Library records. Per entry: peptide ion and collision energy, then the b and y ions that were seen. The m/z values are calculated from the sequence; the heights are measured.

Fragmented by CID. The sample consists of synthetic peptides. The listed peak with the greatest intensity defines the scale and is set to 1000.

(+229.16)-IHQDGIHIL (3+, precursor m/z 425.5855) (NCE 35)
(132.102 20) <y1+>
(240.660 40) <b2++>
(245.186 70) <y2+>
(304.690 120) <b3++>
(343.254 30) <b1+>
(362.203 380) <b4++>
(382.245 360) <y3+>
(390.714 30) <b5++>
(398.222 80) <y7++>
(447.256 40) <b6++>
(480.313 210) <b2+>
(515.785 1000) <b7++>
(552.350 160) <y5+>
(572.327 60) <b8++>
(667.377 60) <y6+>
(723.399 10) <b4+>
(893.504 20) <b6+>

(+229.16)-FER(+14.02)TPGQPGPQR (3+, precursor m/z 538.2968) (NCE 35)
(175.119 90) <y1+>
(229.130 40) <y4++>
(277.656 80) <y5++>
(303.178 40) <y2+>
(338.703 140) <b3++>
(370.196 30) <y7++>
(377.239 270) <b1+>
(389.226 50) <b4++>
(400.230 90) <y3+>
(418.722 50) <y8++>
(437.753 130) <b5++>
(457.252 80) <y4+>
(466.264 50) <b6++>
(469.246 80) <y9++>
(506.281 1000) <b2+>
(530.293 1000) <b7++>
(554.305 840) <y5+>
(578.819 140) <b8++>
(607.330 320) <b9++>
(618.826 370) <y11++>
(655.856 140) <b10++>
(676.398 80) <b3+>
(682.363 50) <y6+>
(719.886 910) <b11++>
(739.385 20) <y7+>
(777.446 30) <b4+>
(836.437 120) <y8+>
(874.498 30) <b5+>
(931.520 20) <b6+>
(937.485 30) <y9+>
(1059.578 50) <b7+>

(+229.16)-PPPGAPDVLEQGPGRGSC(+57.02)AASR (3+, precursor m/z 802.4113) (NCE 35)
(262.151 13) <y2+>
(327.223 38) <b1+>
(404.225 26) <y4+>
(424.276 13) <b2+>
(432.709 38) <y8++>
(509.746 26) <y10++>
(538.257 90) <y11++>
(564.256 13) <y5+>
(578.350 77) <b4+>
(602.286 628) <y12++>
(649.387 423) <b5+>
(651.288 51) <y6+>
(666.807 38) <y13++>
(708.309 308) <y7+>
(723.349 77) <y14++>
(746.440 90) <b6+>
(772.884 1000) <y15++>
(830.397 38) <y16++>
(849.462 141) <b15++>
(861.467 692) <b7+>
(864.410 26) <y8+>
(877.973 51) <b16++>
(878.923 154) <y17++>
(914.442 103) <y18++>
(921.432 38) <y9+>
(942.953 295) <y19++>
(960.535 231) <b8+>
(991.479 308) <y20++>
(1001.504 167) <b18++>
(1018.485 77) <y10+>
(1037.023 64) <b19++>
(1040.005 795) <y21++>
(1072.541 192) <b20++>
(1073.619 115) <b9+>
(1075.506 38) <y11+>
(1116.057 372) <b21++>
(1202.662 321) <b10+>
(1203.565 205) <y12+>
(1330.720 51) <b11+>
(1332.607 13) <y13+>
(1387.742 38) <b12+>
(1445.691 38) <y14+>
(1544.760 77) <y15+>

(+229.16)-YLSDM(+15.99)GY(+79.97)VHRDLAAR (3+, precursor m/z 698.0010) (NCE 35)
(246.156 50) <y2+>
(273.156 10) <y5++>
(317.193 50) <y3+>
(351.206 60) <y6++>
(393.234 130) <b1+>
(419.736 120) <y7++>
(430.277 660) <y4+>
(469.270 60) <y8++>
(506.318 110) <b2+>
(545.304 200) <y5+>
(590.785 30) <y9++>
(593.350 90) <b3+>
(619.296 70) <y10++>
(701.405 30) <y6+>
(708.377 1000) <b4+>
(774.349 100) <b10++>
(793.843 40) <y13++>
(831.863 750) <b11++>
(838.464 50) <y7+>
(850.385 110) <y14++>
(855.412 20) <b5+>
(888.405 120) <b12++>
(912.433 30) <b6+>
(923.923 110) <b13++>
(937.533 100) <y8+>
(959.442 270) <b14++>
(1155.463 20) <b7+>
(1237.584 40) <y10+>
(1254.531 20) <b8+>
(1391.590 10) <b9+>

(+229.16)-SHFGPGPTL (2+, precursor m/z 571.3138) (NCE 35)
(233.150 27) <y2+>
(317.202 55) <b1+>
(330.202 301) <y3+>
(378.206 27) <b5++>
(387.224 41) <y4+>
(406.716 329) <b6++>
(454.261 452) <b2+>
(455.243 151) <b7++>
(484.277 1000) <y5+>
(505.766 562) <b8++>
(541.298 452) <y6+>
(601.330 521) <b3+>
(658.351 904) <b4+>
(688.366 205) <y7+>
(755.404 41) <b5+>
(812.425 438) <b6+>
(825.425 14) <y8+>

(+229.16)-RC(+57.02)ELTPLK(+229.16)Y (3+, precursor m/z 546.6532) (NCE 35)
(182.081 100) <y1+>
(193.639 14) <b1++>
(273.655 57) <b2++>
(338.176 486) <b3++>
(375.242 229) <y4++>
(386.271 71) <b1+>
(394.718 157) <b4++>
(425.765 43) <y5++>
(445.242 600) <b5++>
(493.768 86) <b6++>
(539.339 329) <y2+>
(550.310 43) <b7++>
(652.423 243) <y3+>
(675.345 43) <b3+>
(728.939 57) <b8++>
(749.476 1000) <y4+>
(788.429 71) <b4+>
(850.524 100) <y5+>
(889.476 114) <b5+>
(963.608 71) <y6+>

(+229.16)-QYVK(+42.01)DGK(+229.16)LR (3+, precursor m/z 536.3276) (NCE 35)
(175.119 40) <y1+>
(351.745 1000) <y4++>
(358.229 50) <b1+>
(409.258 30) <y5++>
(494.311 30) <y6++>
(521.292 90) <b2+>
(543.845 30) <y7++>
(620.361 100) <b3+>
(625.377 150) <y8++>
(660.390 190) <b7++>
(702.482 100) <y4+>
(716.932 170) <b8++>
(790.466 30) <b4+>
(817.509 20) <y5+>
(905.493 360) <b5+>

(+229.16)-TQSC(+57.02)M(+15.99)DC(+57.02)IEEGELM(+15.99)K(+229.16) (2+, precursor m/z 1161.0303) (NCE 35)
(459.276 333) <b2+>
(822.459 333) <y5+>
(951.502 333) <y6+>
(968.401 1000) <b6+>
(1080.544 333) <y7+>
(1353.659 1000) <y9+>
(1370.559 333) <b9+>
(1499.601 333) <b10+>

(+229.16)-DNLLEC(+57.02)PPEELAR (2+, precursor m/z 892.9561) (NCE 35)
(345.197 400) <b1+>
(359.240 120) <y3+>
(459.240 300) <b2+>
(488.283 210) <y4+>
(572.324 500) <b3+>
(617.325 40) <y5+>
(685.408 560) <b4+>
(714.378 140) <y6+>
(720.861 10) <y12++>
(811.431 980) <y7+>
(814.451 970) <b5+>
(971.461 1000) <y8+>
(974.481 930) <b6+>
(1071.534 50) <b7+>
(1100.504 530) <y9+>
(1213.588 460) <y10+>
(1297.630 160) <b9+>
(1326.672 170) <y11+>
(1426.672 150) <b10+>
(1440.715 510) <y12+>
(1539.756 90) <b11+>
(1610.793 170) <b12+>

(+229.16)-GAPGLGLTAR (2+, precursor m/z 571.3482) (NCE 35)
(175.119 90) <y1+>
(246.156 20) <y2+>
(259.158 50) <y5++>
(287.192 280) <b1+>
(347.204 20) <y3+>
(358.229 500) <b2+>
(392.737 10) <y8++>
(455.282 10) <b3+>
(460.288 20) <y4+>
(512.303 120) <b4+>
(517.309 50) <y5+>
(625.387 300) <b5+>
(630.393 20) <y6+>
(682.409 470) <b6+>
(687.415 50) <y7+>
(784.468 1000) <y8+>
(795.493 350) <b7+>
(855.505 100) <y9+>
(896.540 210) <b8+>
(967.577 180) <b9+>

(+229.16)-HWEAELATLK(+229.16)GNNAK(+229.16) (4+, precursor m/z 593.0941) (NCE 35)
(277.158 20) <b2++>
(338.203 20) <y4++>
(341.679 90) <b3++>
(366.714 10) <y5++>
(367.229 50) <b1+>
(376.276 210) <y1+>
(377.198 200) <b4++>
(401.592 30) <y7+++>
(435.275 90) <y8+++>
(441.719 680) <b5++>
(447.313 230) <y2+>
(458.954 60) <y9+++>
(496.648 90) <y10+++>
(498.261 570) <b6++>
(533.780 500) <b7++>
(539.663 20) <y11+++>
(545.343 800) <y6++>
(546.652 1000) <b10+++>
(553.308 50) <b2+>
(561.356 200) <y3+>
(563.342 40) <y12+++>
(565.659 100) <b11+++>
(584.303 650) <b8++>
(601.885 290) <y7++>
(603.674 60) <b12+++>
(640.845 60) <b9++>
(641.688 370) <b13+++>
(652.409 670) <y8++>
(665.367 140) <b14+++>
(668.382 20) <y14+++>
(675.399 60) <y4+>
(682.351 70) <b3+>
(687.927 480) <y9++>
(732.420 530) <y5+>
(744.469 130) <y10++>
(753.388 40) <b4+>
(808.990 20) <y11++>
(819.474 120) <b10++>
(844.509 40) <y12++>
(847.985 60) <b11++>
(882.431 110) <b5+>
(905.007 10) <b12++>
(995.515 40) <b6+>
(997.547 10) <b14++>
(1066.552 20) <b7+>

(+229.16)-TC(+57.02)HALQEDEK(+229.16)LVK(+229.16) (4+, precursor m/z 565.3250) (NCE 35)
(314.657 770) <b3++>
(315.900 70) <y4+++>
(331.218 20) <b1+>
(350.176 780) <b4++>
(376.276 260) <y1+>
(406.718 410) <b5++>
(470.747 470) <b6++>
(473.347 150) <y4++>
(475.344 220) <y2+>
(482.957 50) <y8+++>
(491.249 140) <b2+>
(520.652 80) <y9+++>
(535.269 270) <b7++>
(537.868 410) <y5++>
(544.331 160) <y10+++>
(557.624 130) <b10+++>
(588.428 120) <y3+>
(590.017 30) <y11+++>
(592.782 220) <b8++>
(595.381 1000) <y6++>
(628.307 360) <b3+>
(643.361 20) <y12+++>
(657.303 60) <b9++>
(659.903 510) <y7++>
(699.345 150) <b4+>
(723.932 720) <y8++>
(780.474 550) <y9++>
(812.429 100) <b5+>
(815.993 190) <y10++>

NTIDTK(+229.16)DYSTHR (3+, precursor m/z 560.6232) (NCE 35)
(175.119 40) <y1+>
(216.098 80) <b2+>
(250.632 40) <y4++>
(312.178 40) <y2+>
(329.182 50) <b3+>
(332.164 60) <y5++>
(389.678 10) <y6++>
(413.226 90) <y3+>
(444.209 50) <b4+>
(451.761 70) <b6++>
(500.258 270) <y4+>
(509.274 50) <b7++>
(545.257 110) <b5+>
(568.307 100) <y7++>
(590.806 30) <b8++>
(618.830 330) <y8++>
(634.322 20) <b9++>
(663.321 130) <y5+>
(676.344 750) <y9++>
(732.886 1000) <y10++>
(753.375 80) <b11++>
(778.348 190) <y6+>
(783.410 30) <y11++>
(1017.541 20) <b7+>

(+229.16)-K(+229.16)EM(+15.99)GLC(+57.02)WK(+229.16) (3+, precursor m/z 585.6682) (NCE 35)
(294.218 111) <b1++>
(358.739 1000) <b2++>
(361.696 139) <y3++>
(376.276 611) <y1+>
(432.257 167) <b3++>
(446.749 28) <y5++>
(460.767 194) <b4++>
(517.309 667) <b5++>
(520.267 167) <y6++>
(562.355 667) <y2+>
(597.325 250) <b6++>
(690.364 167) <b7++>
(716.471 83) <b2+>
(722.386 889) <y3+>
(835.470 83) <y4+>
(892.491 306) <y5+>
(1033.612 56) <b5+>
(1039.527 111) <y6+>